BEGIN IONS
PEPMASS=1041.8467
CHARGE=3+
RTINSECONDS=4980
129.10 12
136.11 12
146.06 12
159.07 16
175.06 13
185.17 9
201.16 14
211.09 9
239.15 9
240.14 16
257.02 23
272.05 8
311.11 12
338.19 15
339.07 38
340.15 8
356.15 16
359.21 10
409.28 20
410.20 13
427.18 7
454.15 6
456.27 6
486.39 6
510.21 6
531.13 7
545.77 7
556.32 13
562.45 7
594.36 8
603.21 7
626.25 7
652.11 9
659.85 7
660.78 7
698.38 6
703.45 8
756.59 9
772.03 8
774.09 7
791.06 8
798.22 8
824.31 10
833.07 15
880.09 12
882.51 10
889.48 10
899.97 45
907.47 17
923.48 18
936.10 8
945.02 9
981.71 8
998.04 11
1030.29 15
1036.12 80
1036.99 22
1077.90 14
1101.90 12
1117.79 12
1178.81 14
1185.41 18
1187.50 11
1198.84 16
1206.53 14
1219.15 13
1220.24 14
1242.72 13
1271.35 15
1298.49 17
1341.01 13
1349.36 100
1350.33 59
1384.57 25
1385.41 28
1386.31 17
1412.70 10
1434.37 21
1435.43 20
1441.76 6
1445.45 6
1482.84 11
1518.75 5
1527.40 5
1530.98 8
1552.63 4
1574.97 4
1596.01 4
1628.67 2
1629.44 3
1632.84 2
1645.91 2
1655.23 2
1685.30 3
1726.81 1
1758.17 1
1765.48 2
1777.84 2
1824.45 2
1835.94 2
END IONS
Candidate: QQVAPMDDETGKELVLALYDYQEKSPR (strong, 90%)
PTMs: none | Formula: C136H215N35O47S | Precursor error: -1.5 ppm | Share of listed intensity explained: 42% | Order taken from the database: P5-L14, L16-A17, Y19-D20, Y21-K24
Ions assigned: 129.10 b2^2+ | 136.11 immonium Y | 175.06 y1 | 239.15 b2-18 | 257.02 b2 | 272.05 y2 | 338.19 b3-18 | 339.07 b3-17 | 356.15 b3 | 359.21 y3 | 409.28 b4-18 | 427.18 b4 | 454.15 y7^2+ | 772.03 b14^2+ | 899.97 y23^3+ | 907.47 y7 | 923.48 y24^3+ | 1036.12 precursor-18^3+ | 1185.41 y9 | 1298.49 y10 | 1349.36 y23^2+ | 1384.57 y24^2+ | 1434.37 y25^2+ | 1482.84 y12

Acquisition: organism=Mus musculus. Experimental condition: strain: Swiss; material: brain synaptic membrane fraction; time: postnatal day 15. The proteins had been digested by trypsin. The instrument in this experiment was Orbitrap Fusion; ions were fragmented by HCD. Fragment m/z values are accurate only to about 0.5.